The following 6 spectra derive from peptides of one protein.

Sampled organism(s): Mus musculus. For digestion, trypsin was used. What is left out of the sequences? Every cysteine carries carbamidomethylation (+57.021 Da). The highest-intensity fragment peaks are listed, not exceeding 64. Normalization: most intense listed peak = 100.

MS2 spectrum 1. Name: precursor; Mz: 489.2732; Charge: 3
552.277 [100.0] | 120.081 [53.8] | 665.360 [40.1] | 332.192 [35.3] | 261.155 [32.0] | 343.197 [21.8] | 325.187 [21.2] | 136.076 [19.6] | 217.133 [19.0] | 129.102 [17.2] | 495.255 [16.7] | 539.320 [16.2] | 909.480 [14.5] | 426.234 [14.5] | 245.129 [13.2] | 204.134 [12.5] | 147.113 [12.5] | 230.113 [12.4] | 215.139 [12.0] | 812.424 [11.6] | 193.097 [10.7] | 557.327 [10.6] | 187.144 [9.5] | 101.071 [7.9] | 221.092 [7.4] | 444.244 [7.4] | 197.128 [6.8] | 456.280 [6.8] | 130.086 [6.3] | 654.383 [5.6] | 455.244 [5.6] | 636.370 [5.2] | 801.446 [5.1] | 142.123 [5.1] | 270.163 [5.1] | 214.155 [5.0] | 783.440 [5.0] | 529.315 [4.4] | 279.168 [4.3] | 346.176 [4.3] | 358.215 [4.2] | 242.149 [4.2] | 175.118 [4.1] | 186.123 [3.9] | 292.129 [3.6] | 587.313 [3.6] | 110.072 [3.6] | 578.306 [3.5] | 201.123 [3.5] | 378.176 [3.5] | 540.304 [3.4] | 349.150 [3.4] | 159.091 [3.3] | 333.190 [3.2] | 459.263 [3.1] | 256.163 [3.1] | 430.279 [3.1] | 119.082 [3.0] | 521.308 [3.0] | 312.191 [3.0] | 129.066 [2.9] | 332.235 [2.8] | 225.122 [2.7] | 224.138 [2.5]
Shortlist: {"ITQLTPFIGYAGGK": 0.99}
Assigned peaks:
552.277 [100.0] y6 | 120.081 [53.8] immonium F | 665.360 [40.1] y7 | 332.192 [35.3] y4 | 261.155 [32.0] y3 | 343.197 [21.8] b3 | 325.187 [21.2] b3-18 | 136.076 [19.6] immonium Y | 217.133 [19.0] int. PF-28 | 129.102 [17.2] y1-18 | 495.255 [16.7] y5 | 539.320 [16.2] b5-18 | 909.480 [14.5] y9 | 426.234 [14.5] none | 245.129 [13.2] int. PF | 204.134 [12.5] y2 | 147.113 [12.5] y1 | 230.113 [12.4] int. TQ | 215.139 [12.0] b2 | 812.424 [11.6] y8 | 193.097 [10.7] int. GY-28 | 557.327 [10.6] b5 | 187.144 [9.5] a2 | 101.071 [7.9] immonium Q | 221.092 [7.4] int. GY | 444.244 [7.4] int. TQLT | 197.128 [6.8] b2-18 | 456.280 [6.8] b4 | 130.086 [6.3] y1-17 | 654.383 [5.6] b6 | 455.244 [5.6] y9(2+) | 636.370 [5.2] b6-18 | 801.446 [5.1] b7 | 142.123 [5.1] none | 270.163 [5.1] none | 214.155 [5.0] int. QL-28 | 783.440 [5.0] b7-18 | 529.315 [4.4] none | 279.168 [4.3] none | 346.176 [4.3] int. TPF | 358.215 [4.2] none | 242.149 [4.2] int. QL | 175.118 [4.1] none | 186.123 [3.9] y2-18 | 292.129 [3.6] int. GYA | 587.313 [3.6] none | 110.072 [3.6] none | 578.306 [3.5] none | 201.123 [3.5] none | 378.176 [3.5] none | 540.304 [3.4] b5-17 | 349.150 [3.4] int. GYAG | 159.091 [3.3] none | 333.190 [3.2] none | 459.263 [3.1] none | 256.163 [3.1] none | 430.279 [3.1] none | 119.082 [3.0] none | 521.308 [3.0] none | 312.191 [3.0] int. LTP | 129.066 [2.9] int. AG | 332.235 [2.8] none | 225.122 [2.7] none | 224.138 [2.5] none

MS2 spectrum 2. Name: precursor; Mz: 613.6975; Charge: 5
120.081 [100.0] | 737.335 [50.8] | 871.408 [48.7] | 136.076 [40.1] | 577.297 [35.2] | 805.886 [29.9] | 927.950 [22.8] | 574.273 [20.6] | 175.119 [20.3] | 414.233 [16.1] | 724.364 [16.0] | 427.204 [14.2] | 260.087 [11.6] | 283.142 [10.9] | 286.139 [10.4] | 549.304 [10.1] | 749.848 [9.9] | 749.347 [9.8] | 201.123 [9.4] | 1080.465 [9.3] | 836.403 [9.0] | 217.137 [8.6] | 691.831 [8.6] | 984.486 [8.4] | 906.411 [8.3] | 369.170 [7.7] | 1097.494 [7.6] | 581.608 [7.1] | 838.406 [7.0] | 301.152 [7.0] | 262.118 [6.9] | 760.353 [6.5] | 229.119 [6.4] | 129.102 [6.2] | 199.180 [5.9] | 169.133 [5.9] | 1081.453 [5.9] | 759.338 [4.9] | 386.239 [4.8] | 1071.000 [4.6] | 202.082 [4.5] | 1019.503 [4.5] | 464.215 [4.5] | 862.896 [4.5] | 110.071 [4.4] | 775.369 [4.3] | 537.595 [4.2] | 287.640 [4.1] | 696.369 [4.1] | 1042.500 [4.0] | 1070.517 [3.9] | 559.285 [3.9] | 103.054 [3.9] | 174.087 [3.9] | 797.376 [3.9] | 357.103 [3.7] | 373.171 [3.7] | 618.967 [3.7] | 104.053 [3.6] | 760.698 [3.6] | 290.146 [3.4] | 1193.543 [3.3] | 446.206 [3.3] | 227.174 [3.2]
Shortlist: {"KGDIYFNSGDLLMIDRENFVYFHDR": 0.99}
Assigned peaks:
120.081 [100.0] immonium F | 737.335 [50.8] y5 | 871.408 [48.7] y13(2+) | 136.076 [40.1] immonium Y | 577.297 [35.2] b5 | 805.886 [29.9] y12(2+) | 927.950 [22.8] y14(2+) | 574.273 [20.6] y4 | 175.119 [20.3] y1 | 414.233 [16.1] b4 | 724.364 [16.0] b6 | 427.204 [14.2] y3 | 260.087 [11.6] int. SGD | 283.142 [10.9] b3-18 | 286.139 [10.4] int. GDI | 549.304 [10.1] a5 | 749.848 [9.9] y11(2+) 13C | 749.347 [9.8] y11(2+) | 201.123 [9.4] int. DI-28 | 1080.465 [9.3] b10-17 | 836.403 [9.0] y6 | 217.137 [8.6] none | 691.831 [8.6] y10(2+) | 984.486 [8.4] b17(2+) | 906.411 [8.3] none | 369.170 [7.7] y5(2+) | 1097.494 [7.6] b10 | 581.608 [7.1] none | 838.406 [7.0] b7 | 301.152 [7.0] b3 | 262.118 [6.9] int. FN | 760.353 [6.5] none | 229.119 [6.4] int. DI | 129.102 [6.2] none | 199.180 [5.9] int. LL-28 | 169.133 [5.9] none | 1081.453 [5.9] none | 759.338 [4.9] none | 386.239 [4.8] a4 | 1071.000 [4.6] none | 202.082 [4.5] int. NS | 1019.503 [4.5] none | 464.215 [4.5] none | 862.896 [4.5] y13-17(2+) | 110.071 [4.4] immonium H | 775.369 [4.3] none | 537.595 [4.2] y12(3+) | 287.640 [4.1] y4(2+) | 696.369 [4.1] a6 | 1042.500 [4.0] none | 1070.517 [3.9] y17(2+) | 559.285 [3.9] b5-18 | 103.054 [3.9] none | 174.087 [3.9] int. NS-28 | 797.376 [3.9] y12-17(2+) | 357.103 [3.7] none | 373.171 [3.7] int. SGDL | 618.967 [3.7] y14(3+) | 104.053 [3.6] immonium M | 760.698 [3.6] none | 290.146 [3.4] y2 | 1193.543 [3.3] b11-17 | 446.206 [3.3] none | 227.174 [3.2] int. LL

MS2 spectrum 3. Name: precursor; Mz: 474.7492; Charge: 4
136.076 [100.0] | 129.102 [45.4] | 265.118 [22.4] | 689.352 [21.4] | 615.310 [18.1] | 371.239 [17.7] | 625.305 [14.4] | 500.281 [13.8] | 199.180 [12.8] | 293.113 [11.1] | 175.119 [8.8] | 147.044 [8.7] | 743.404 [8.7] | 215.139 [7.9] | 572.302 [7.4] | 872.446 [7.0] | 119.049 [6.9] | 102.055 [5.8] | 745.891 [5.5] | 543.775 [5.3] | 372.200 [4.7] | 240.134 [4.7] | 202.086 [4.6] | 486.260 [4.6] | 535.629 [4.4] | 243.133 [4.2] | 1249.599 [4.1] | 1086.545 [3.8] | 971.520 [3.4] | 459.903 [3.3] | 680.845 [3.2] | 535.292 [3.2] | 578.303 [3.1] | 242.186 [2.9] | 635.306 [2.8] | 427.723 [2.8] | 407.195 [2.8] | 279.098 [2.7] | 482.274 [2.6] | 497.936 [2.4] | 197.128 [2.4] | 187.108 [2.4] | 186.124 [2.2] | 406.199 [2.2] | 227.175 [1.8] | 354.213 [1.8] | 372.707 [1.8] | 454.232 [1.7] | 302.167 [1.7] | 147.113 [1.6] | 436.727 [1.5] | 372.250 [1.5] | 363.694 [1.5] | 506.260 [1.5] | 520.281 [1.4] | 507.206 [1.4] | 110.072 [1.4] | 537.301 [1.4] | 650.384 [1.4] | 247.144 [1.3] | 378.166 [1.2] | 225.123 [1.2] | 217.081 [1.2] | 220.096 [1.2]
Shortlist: {"YELIKYDVEKDEPVR": 0.99}
Assigned peaks:
136.076 [100.0] immonium Y | 129.102 [45.4] none | 265.118 [22.4] a2 | 689.352 [21.4] y11(2+) | 615.310 [18.1] y5 | 371.239 [17.7] y3 | 625.305 [14.4] y10(2+) | 500.281 [13.8] y4 | 199.180 [12.8] int. LI-28 | 293.113 [11.1] b2 | 175.119 [8.8] y1 | 147.044 [8.7] none | 743.404 [8.7] y6 | 215.139 [7.9] int. EL-28 | 572.302 [7.4] none | 872.446 [7.0] y7 | 119.049 [6.9] none | 102.055 [5.8] immonium E | 745.891 [5.5] y12(2+) | 543.775 [5.3] y9(2+) | 372.200 [4.7] y6(2+) | 240.134 [4.7] none | 202.086 [4.6] none | 486.260 [4.6] y8(2+) | 535.629 [4.4] y13(3+) 13C | 243.133 [4.2] int. EL | 1249.599 [4.1] y10 | 1086.545 [3.8] y9 | 971.520 [3.4] y8 | 459.903 [3.3] y11(3+) | 680.845 [3.2] y11-17(2+) | 535.292 [3.2] y13(3+) | 578.303 [3.1] y14(3+) | 242.186 [2.9] int. IK | 635.306 [2.8] none | 427.723 [2.8] y7-18(2+) | 407.195 [2.8] int. KYD | 279.098 [2.7] int. YD | 482.274 [2.6] y4-18 | 497.936 [2.4] none | 197.128 [2.4] int. PV | 187.108 [2.4] none | 186.124 [2.2] y3(2+) | 406.199 [2.2] b3 | 227.175 [1.8] int. LI | 354.213 [1.8] y3-17 | 372.707 [1.8] none | 454.232 [1.7] b7-18(2+) | 302.167 [1.7] none | 147.113 [1.6] none | 436.727 [1.5] y7(2+) | 372.250 [1.5] none | 363.694 [1.5] y6-17(2+) | 506.260 [1.5] int. KYDV | 520.281 [1.4] none | 507.206 [1.4] int. YDVE | 110.072 [1.4] none | 537.301 [1.4] none | 650.384 [1.4] none | 247.144 [1.3] none | 378.166 [1.2] int. YDV | 225.123 [1.2] int. EL-18 | 217.081 [1.2] none | 220.096 [1.2] none

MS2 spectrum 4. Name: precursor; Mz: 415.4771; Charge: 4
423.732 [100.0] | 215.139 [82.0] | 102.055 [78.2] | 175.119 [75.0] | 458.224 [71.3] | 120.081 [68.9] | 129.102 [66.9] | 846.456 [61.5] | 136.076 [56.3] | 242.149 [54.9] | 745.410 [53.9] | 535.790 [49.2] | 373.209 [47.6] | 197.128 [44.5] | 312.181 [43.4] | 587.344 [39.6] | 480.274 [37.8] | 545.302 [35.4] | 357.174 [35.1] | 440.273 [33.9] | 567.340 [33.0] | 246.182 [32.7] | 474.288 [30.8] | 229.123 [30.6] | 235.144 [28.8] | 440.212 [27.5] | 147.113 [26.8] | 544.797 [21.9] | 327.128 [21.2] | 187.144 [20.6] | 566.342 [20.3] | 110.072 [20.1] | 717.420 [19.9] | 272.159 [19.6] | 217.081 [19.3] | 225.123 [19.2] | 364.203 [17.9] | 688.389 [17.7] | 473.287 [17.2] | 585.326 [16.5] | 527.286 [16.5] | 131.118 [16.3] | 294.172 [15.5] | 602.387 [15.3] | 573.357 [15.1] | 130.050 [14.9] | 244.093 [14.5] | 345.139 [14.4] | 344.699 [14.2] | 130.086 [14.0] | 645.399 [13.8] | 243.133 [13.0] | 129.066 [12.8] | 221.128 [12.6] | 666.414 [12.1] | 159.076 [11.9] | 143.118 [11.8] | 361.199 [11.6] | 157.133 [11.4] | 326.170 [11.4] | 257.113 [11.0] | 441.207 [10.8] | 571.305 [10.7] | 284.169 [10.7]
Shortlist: {"IQDTIEITGTFKHR": 0.99}
Assigned peaks:
423.732 [100.0] y7(2+) | 215.139 [82.0] int. TI | 102.055 [78.2] immonium E | 175.119 [75.0] y1 | 458.224 [71.3] b4 | 120.081 [68.9] immonium F | 129.102 [66.9] none | 846.456 [61.5] y7 | 136.076 [56.3] none | 242.149 [54.9] b2 | 745.410 [53.9] y6 | 535.790 [49.2] y9-18(2+) | 373.209 [47.6] y6(2+) | 197.128 [44.5] int. TI-18 | 312.181 [43.4] y2 | 587.344 [39.6] y4 | 480.274 [37.8] y8(2+) | 545.302 [35.4] none | 357.174 [35.1] b3 | 440.273 [33.9] y3 | 567.340 [33.0] none | 246.182 [32.7] none | 474.288 [30.8] none | 229.123 [30.6] none | 235.144 [28.8] none | 440.212 [27.5] b4-18 | 147.113 [26.8] none | 544.797 [21.9] y9(2+) | 327.128 [21.2] int. QDT-18 | 187.144 [20.6] int. TI-28 | 566.342 [20.3] none | 110.072 [20.1] immonium H | 717.420 [19.9] none | 272.159 [19.6] int. ITG | 217.081 [19.3] int. DT | 225.123 [19.2] b2-17 | 364.203 [17.9] y6-18(2+) | 688.389 [17.7] y5 | 473.287 [17.2] none | 585.326 [16.5] none | 527.286 [16.5] none | 131.118 [16.3] none | 294.172 [15.5] y4(2+) | 602.387 [15.3] none | 573.357 [15.1] none | 130.050 [14.9] none | 244.093 [14.5] int. QD | 345.139 [14.4] int. QDT | 344.699 [14.2] y5(2+) | 130.086 [14.0] none | 645.399 [13.8] none | 243.133 [13.0] int. IE | 129.066 [12.8] none | 221.128 [12.6] none | 666.414 [12.1] none | 159.076 [11.9] int. TG | 143.118 [11.8] none | 361.199 [11.6] none | 157.133 [11.4] none | 326.170 [11.4] none | 257.113 [11.0] none | 441.207 [10.8] none | 571.305 [10.7] b5 | 284.169 [10.7] none

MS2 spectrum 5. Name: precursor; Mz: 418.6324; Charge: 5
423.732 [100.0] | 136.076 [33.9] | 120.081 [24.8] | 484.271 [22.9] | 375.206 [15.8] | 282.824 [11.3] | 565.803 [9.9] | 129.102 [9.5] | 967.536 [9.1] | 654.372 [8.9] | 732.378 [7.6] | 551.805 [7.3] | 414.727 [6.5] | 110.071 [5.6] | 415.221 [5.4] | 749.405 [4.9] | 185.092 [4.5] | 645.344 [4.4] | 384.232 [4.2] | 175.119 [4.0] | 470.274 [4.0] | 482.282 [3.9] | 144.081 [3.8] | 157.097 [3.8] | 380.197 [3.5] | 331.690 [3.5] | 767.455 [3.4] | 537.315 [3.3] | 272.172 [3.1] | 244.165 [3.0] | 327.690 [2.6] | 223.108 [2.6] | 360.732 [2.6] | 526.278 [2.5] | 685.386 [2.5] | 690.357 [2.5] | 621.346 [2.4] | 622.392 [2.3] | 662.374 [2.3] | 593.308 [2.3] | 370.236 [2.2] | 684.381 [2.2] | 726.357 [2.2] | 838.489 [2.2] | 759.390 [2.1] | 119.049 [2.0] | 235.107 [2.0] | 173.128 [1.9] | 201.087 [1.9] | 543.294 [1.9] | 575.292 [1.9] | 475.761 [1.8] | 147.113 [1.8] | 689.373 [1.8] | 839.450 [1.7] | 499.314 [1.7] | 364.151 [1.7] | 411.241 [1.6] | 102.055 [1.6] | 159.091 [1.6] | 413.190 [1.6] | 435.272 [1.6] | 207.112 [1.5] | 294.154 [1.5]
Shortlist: {"KLFQHIAEYLPSYARPR": 0.99}
Assigned peaks:
423.732 [100.0] y7(2+) | 136.076 [33.9] immonium Y | 120.081 [24.8] immonium F | 484.271 [22.9] b8(2+) | 375.206 [15.8] y6(2+) | 282.824 [11.3] y7(3+) | 565.803 [9.9] b9(2+) | 129.102 [9.5] none | 967.536 [9.1] b8 | 654.372 [8.9] b5 | 732.378 [7.6] y6-17 | 551.805 [7.3] none | 414.727 [6.5] y7-18(2+) | 110.071 [5.6] immonium H | 415.221 [5.4] none | 749.405 [4.9] y6 | 185.092 [4.5] int. PS | 645.344 [4.4] y5-17 | 384.232 [4.2] b6(2+) | 175.119 [4.0] y1 | 470.274 [4.0] none | 482.282 [3.9] y4-17 | 144.081 [3.8] none | 157.097 [3.8] int. PS-28 | 380.197 [3.5] none | 331.690 [3.5] y5(2+) | 767.455 [3.4] b6 | 537.315 [3.3] none | 272.172 [3.1] y2 | 244.165 [3.0] none | 327.690 [2.6] b5(2+) | 223.108 [2.6] none | 360.732 [2.6] none | 526.278 [2.5] int. LFQH | 685.386 [2.5] none | 690.357 [2.5] none | 621.346 [2.4] none | 622.392 [2.3] none | 662.374 [2.3] y5 | 593.308 [2.3] none | 370.236 [2.2] none | 684.381 [2.2] none | 726.357 [2.2] none | 838.489 [2.2] b7 | 759.390 [2.1] none | 119.049 [2.0] none | 235.107 [2.0] int. YA | 173.128 [1.9] none | 201.087 [1.9] int. AE | 543.294 [1.9] none | 575.292 [1.9] int. PSYAR | 475.761 [1.8] b8-17(2+) | 147.113 [1.8] none | 689.373 [1.8] none | 839.450 [1.7] none | 499.314 [1.7] y4 | 364.151 [1.7] int. AEY | 411.241 [1.6] none | 102.055 [1.6] immonium E | 159.091 [1.6] none | 413.190 [1.6] int. FQH | 435.272 [1.6] none | 207.112 [1.5] int. YA-28 | 294.154 [1.5] none

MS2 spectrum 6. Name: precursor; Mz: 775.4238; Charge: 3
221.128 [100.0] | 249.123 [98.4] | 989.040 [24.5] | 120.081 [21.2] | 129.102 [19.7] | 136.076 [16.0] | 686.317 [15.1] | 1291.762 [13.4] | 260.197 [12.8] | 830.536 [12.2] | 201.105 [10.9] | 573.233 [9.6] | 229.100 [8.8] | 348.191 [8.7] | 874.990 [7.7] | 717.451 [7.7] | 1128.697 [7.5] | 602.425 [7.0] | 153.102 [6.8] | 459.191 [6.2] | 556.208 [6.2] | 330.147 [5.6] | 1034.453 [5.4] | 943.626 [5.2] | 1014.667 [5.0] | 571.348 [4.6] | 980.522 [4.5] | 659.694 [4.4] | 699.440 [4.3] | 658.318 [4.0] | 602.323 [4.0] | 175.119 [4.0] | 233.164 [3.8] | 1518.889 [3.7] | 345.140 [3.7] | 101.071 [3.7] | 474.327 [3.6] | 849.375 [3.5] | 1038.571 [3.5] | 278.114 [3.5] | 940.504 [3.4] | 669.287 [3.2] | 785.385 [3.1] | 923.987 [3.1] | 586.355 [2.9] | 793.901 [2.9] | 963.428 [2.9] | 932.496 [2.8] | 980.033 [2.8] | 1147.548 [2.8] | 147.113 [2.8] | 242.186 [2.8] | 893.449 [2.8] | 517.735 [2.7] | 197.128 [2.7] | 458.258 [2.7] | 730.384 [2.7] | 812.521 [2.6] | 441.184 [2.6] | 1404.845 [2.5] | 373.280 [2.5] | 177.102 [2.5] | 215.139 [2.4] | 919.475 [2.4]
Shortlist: {"TFVPMTENIYNAIIDKTLKL": 0.99}
Assigned peaks:
221.128 [100.0] a2 | 249.123 [98.4] b2 | 989.040 [24.5] y17(2+) | 120.081 [21.2] immonium F | 129.102 [19.7] none | 136.076 [16.0] immonium Y | 686.317 [15.1] int. PMTENI | 1291.762 [13.4] y11 | 260.197 [12.8] y2 | 830.536 [12.2] y7 | 201.105 [10.9] int. PM-28 | 573.233 [9.6] int. PMTEN | 229.100 [8.8] int. PM | 348.191 [8.7] b3 | 874.990 [7.7] y15(2+) | 717.451 [7.7] y6 | 1128.697 [7.5] y10 | 602.425 [7.0] y5 | 153.102 [6.8] none | 459.191 [6.2] int. PMTE | 556.208 [6.2] none | 330.147 [5.6] int. PMT | 1034.453 [5.4] none | 943.626 [5.2] y8 | 1014.667 [5.0] none | 571.348 [4.6] none | 980.522 [4.5] y17-17(2+) | 659.694 [4.4] y17(3+) | 699.440 [4.3] y6-18 | 658.318 [4.0] none | 602.323 [4.0] none | 175.119 [4.0] none | 233.164 [3.8] none | 1518.889 [3.7] y13 | 345.140 [3.7] int. TEN | 101.071 [3.7] none | 474.327 [3.6] y4 | 849.375 [3.5] none | 1038.571 [3.5] y18(2+) | 278.114 [3.5] int. YN | 940.504 [3.4] none | 669.287 [3.2] none | 785.385 [3.1] none | 923.987 [3.1] none | 586.355 [2.9] none | 793.901 [2.9] none | 963.428 [2.9] none | 932.496 [2.8] none | 980.033 [2.8] y17-18(2+) | 1147.548 [2.8] none | 147.113 [2.8] none | 242.186 [2.8] y2-18 | 893.449 [2.8] none | 517.735 [2.7] none | 197.128 [2.7] int. VP | 458.258 [2.7] int. IDKT | 730.384 [2.7] none | 812.521 [2.6] y7-18 | 441.184 [2.6] none | 1404.845 [2.5] y12 | 373.280 [2.5] y3 | 177.102 [2.5] none | 215.139 [2.4] int. TL | 919.475 [2.4] none

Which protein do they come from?
Long-chain fatty acid transport protein 2 (Slc27a2, O35488).

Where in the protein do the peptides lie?
YELIKYDVEKDEPVR (394-408), ITQLTPFIGYAGGK (429-442), KGDIYFNSGDLLMIDRENFVYFHDR (456-480), KLFQHIAEYLPSYARPR (541-557), IQDTIEITGTFKHR (561-574), TFVPMTENIYNAIIDKTLKL (601-620).

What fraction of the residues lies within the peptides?
105 out of 620 residues (17%).